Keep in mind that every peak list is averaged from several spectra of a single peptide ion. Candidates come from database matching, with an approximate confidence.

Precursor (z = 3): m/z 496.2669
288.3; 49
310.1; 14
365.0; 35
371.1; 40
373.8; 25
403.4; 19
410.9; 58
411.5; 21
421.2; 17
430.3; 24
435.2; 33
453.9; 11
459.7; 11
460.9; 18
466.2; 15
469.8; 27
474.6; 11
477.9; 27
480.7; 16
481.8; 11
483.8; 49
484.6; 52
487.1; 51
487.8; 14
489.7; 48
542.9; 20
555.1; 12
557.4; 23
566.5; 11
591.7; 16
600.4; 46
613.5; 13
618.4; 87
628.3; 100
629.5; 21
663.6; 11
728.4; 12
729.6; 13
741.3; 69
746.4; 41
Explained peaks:
* 288.3 = y2 +IR
* 403.4 = y3 +D
* 618.4 = y5 +QS
* 746.4 = y6 +Q
* 373.8 = y6^2
* 430.3 = y7^2 +I
* 557.4 = b5
* 628.3 = b6 +A
* 371.1 = b7^2 +I
* 435.2 = b8^2 +Q
* 542.9 = b10^2 +QS
* 600.4 = b11^2 +D
Rank 1: KAEDIAIQQSDIR (high, 99%)
Modifications: none
Chemical formula: C62H107N19O23
Calculated monoisotopic mass: 1485.7787 Da
Share of listed intensity explained: 42%
Source protein: Xylulose kinase (xks1, Q9C0U6)

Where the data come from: The sample material stems from Schizosaccharomyces pombe. Peptide fragmentation: CID. Expect fragment mass errors of up to 0.5 m/z.